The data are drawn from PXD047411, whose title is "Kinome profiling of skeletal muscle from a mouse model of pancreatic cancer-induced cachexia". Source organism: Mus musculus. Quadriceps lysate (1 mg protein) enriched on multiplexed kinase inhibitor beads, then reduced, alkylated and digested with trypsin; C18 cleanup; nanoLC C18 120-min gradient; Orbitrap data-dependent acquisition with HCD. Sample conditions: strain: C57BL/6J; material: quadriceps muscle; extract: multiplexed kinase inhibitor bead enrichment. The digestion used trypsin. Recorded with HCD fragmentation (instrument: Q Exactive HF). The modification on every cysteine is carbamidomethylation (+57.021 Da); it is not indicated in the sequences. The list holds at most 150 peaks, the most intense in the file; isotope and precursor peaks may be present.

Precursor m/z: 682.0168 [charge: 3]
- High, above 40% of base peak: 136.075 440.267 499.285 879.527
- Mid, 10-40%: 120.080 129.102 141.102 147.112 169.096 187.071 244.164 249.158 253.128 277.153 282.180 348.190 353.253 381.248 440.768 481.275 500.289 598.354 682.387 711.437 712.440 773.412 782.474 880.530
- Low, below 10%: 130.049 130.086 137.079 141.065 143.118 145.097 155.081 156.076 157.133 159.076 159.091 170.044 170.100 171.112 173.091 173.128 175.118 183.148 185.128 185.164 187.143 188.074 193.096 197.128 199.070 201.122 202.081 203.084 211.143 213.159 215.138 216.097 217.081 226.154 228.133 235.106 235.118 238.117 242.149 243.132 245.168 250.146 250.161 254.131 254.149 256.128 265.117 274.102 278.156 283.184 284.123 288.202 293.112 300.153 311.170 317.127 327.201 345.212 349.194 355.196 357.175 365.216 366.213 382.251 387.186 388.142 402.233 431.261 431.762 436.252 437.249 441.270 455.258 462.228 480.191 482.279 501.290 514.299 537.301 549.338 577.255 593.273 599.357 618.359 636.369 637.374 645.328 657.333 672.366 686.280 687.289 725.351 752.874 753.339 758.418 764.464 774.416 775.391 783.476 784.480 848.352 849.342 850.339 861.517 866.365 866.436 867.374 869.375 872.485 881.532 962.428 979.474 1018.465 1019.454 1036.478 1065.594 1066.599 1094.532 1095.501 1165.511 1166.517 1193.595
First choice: IYAMNSEGLGEPALVPGTPK
Chance of being right: 99%
Precursor error: -3.0 ppm
Source protein: Titin (Ttn, A2ASS6)
Residues: 23620-23639
Observed mass: 2043.029 Da
Peak annotations: y1-H2O+ 129.102, y1-NH3+ 130.086, imm Y 136.075, imm Y iso1 137.079, internal-GT-H2O 141.065, internal-PA-CO 141.102, internal-GL-CO 143.118, y1+ 147.112, internal-PG 155.081, internal-AL-CO 157.133, internal-GT 159.076, internal-PA 169.096, internal-PA iso1 170.100, internal-GL 171.112, internal-AL 185.128, internal-LV-CO 185.164, internal-EG 187.071, internal-EG iso1 188.074, internal-VP 197.128, internal-SE-H2O 199.070, internal-NS 202.081, internal-AM 203.084, internal-LV 213.159, internal-SE 217.081, y2-H2O+ 226.154, internal-GLG 228.133, internal-YA 235.106, internal-PGT-H2O 238.117, y2+ 244.164, y2+ iso1 245.168, a2+ 249.158, y5++ 250.146, a2+ iso1 250.161, internal-VPG 254.149, internal-PGT 256.128, internal-SEG 274.102, b2+ 277.153, b2+ iso1 278.156, internal-PAL 282.180, internal-PAL iso1 283.184, internal-GEP 284.123, internal-EGL 300.153, internal-AMN 317.127, y3-H2O+ 327.201, y3+ 345.212, b3+ 348.190, b3+ iso1 349.194, internal-VPGT 355.196, internal-EGLG 357.175, internal-PALV 381.248, internal-PALV iso1 382.251, internal-SEGL 387.186, internal-NSEG 388.142, y4+ 402.233, y9-H2O++ 431.261, y9-H2O++ iso1 431.762, y9++ 440.267, y9++ iso1 440.768, y9++ iso2 441.270, internal-YAMN 480.191, y5-H2O+ 481.275, y5-H2O+ iso1 482.279, y5+ 499.285, y5+ iso1 500.289, y5+ iso2 501.290, b5+ 593.273, y6+ 598.354, y6+ iso1 599.357, y7+ 711.437, y7+ iso1 712.440, y8-H2O+ 764.464, y8+ 782.474, y8+ iso1 783.476, y8+ iso2 784.480, b8-H2O+ 848.352, b8-NH3+ 849.342, b8-NH3+ iso1 850.339, y9-H2O+ 861.517, b8+ 866.365, b8+ iso1 867.374, y9+ 879.527, y9+ iso1 880.530, y9+ iso2 881.532, b9-NH3+ 962.428, b10-H2O+ 1018.465, b10-NH3+ 1019.454, b10+ 1036.478, y11+ 1065.594, y11+ iso1 1066.599, b11+ 1165.511, b11+ iso1 1166.517